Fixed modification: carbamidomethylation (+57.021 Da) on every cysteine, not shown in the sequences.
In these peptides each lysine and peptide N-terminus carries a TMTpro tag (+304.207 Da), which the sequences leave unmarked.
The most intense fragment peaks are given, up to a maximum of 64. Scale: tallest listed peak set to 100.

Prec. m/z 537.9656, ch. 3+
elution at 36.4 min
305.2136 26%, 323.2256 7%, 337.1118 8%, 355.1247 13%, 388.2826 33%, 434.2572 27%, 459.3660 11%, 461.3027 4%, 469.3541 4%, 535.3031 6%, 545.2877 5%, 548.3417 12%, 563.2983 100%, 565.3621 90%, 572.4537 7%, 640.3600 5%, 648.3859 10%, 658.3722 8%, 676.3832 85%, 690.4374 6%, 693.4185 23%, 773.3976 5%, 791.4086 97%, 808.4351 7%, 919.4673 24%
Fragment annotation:
| m/z | ion |
|---|---|
| 565.36 | y2 |
| 693.42 | y3 |
| 434.26 | b1 |
| 563.30 | b2 |
| 676.38 | b3 |
| 791.41 | b4 |
| 919.47 | b5 |
| 545.29 | b2-H2O |
| 658.37 | b3-H2O |
| 773.40 | b4-H2O |
| 535.30 | a2 |
| 648.39 | a3 |
| 305.21 | tag ion |
Best match: EELDQQNK
How sure: near certain
Lower-ranked matches: -
Modified residues: only the fixed ones
Precursor error: -0.7 ppm
Bonds covered: 6 of 7
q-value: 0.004
Protein match: Golgin subfamily A member 4 (GOLGA4, Q13439)
Position in protein: 1486-1493
Observed mass: 1610.875 Da
Order not fixed by the main ion series: N7-K8

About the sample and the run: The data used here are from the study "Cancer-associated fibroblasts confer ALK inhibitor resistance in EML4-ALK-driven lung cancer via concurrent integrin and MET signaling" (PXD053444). The origin of the sample is Homo sapiens. Experimental condition: run type: fraction series; extract: whole proteome (no phospho-enrichment); tmt channels: vehicle (DMSO) or ALK inhibitor (AL1), monoculture or coculture with fibroblasts, 4 replicates each; fraction: 06. enzyme=trypsin. Spectra from Q Exactive.